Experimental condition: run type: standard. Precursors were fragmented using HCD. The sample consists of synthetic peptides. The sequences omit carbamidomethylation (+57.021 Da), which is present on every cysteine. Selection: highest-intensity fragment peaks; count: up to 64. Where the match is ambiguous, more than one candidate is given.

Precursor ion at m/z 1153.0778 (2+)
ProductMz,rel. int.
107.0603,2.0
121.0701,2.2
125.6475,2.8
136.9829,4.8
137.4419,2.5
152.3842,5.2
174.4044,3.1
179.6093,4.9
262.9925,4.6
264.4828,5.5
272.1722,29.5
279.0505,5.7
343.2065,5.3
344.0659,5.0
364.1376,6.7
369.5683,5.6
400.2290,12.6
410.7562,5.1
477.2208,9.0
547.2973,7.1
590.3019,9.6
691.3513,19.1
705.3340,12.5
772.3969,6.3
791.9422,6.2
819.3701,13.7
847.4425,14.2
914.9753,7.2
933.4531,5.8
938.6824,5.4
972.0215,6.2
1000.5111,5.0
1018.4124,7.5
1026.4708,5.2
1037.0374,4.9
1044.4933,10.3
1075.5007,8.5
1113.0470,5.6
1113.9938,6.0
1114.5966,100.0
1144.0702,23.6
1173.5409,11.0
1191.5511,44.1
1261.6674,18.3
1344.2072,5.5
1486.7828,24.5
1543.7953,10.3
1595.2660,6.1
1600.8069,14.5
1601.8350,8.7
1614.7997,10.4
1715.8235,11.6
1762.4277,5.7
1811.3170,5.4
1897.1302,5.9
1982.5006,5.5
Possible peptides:
  MTMLLDGGPQFPGLGVGSFGAPR (99%)
Molecular formula: C103H161N27O29S2 | Monoisotopic mass: 2304.1395 Da | Mass error: +0.7 ppm | Bond coverage: 15 of 22 | Neutral mass: 2304.141 Da | Order not shown by the fragments: M1-T2, P9-Q10, P12-L14, G15-V16, G17-S18, P22-R23
Fragment assignments: y2 (272.1722) | y3 (343.2065) | y4 (400.2290) | y5 (547.2973) | y7 (691.3513) | y9 (847.4425) | y12 (1114.5966) | y13 (1261.6674) | y15 (1486.7828) | y16 (1543.7953) | y16 2+ (772.3969) | y17 (1600.8069) | y18 (1715.8235) | y19 2+ (914.9753) | y21 2+ (1037.0374) | b3 (364.1376) | b4 (477.2208) | b5 (590.3019) | b6 (705.3340) | b8 (819.3701) | b10 (1044.4933) | b11 (1191.5511) | b16 (1614.7997) | y11-NH3 (1000.5111) | b10-H2O (1026.4708) | b11-H2O (1173.5409) | p-H2O 2+ (1144.0702)